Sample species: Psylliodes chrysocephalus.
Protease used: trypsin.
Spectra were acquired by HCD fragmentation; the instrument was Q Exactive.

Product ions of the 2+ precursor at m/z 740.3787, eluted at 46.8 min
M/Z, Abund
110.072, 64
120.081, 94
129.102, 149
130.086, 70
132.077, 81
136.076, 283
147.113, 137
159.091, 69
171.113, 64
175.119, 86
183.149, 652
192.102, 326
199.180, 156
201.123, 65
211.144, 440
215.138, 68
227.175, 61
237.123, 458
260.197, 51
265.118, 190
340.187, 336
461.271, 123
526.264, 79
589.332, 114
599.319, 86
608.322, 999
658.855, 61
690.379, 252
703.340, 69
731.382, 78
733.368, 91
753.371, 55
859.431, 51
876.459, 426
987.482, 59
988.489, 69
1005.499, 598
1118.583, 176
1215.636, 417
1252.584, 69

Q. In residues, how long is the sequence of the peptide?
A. 12 residues.

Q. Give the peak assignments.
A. 147.113 [y1], 260.197 [y2], 461.271 [y4], 589.332 [y5], 690.379 [y6], 876.459 [y7], 1005.499 [y8], 1118.583 [y9], 1215.636 [y10], 608.322 [y10^2], 265.118 [b2], 129.102 [y1-18], 130.086 [y1-17], 859.431 [y7-17], 987.482 [y8-18], 599.319 [y10-18^2], 237.123 [a2], 183.149 [internal-PL-28], 211.144 [internal-PL], 340.187 [internal-PLE], 526.264 [internal-PLEW], 136.076 [immonium Y], 159.091 [immonium W], 988.489 [y8-18 13C]

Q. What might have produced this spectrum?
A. YTPLEWTQSNLK (confidence 99%)

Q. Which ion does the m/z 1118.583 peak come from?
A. m/z 1118.583 represents y9, namely the last 9 residues (LEWTQSNLK), charge 1+.

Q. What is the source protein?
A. Tektin (PSYICH_LOCUS35, A0A9P0G7N3), residues 112 to 123.

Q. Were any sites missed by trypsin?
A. Missed cleavages: none.

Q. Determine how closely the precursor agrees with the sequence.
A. With a calculated m/z of 740.3775, the error comes to +1.6 ppm.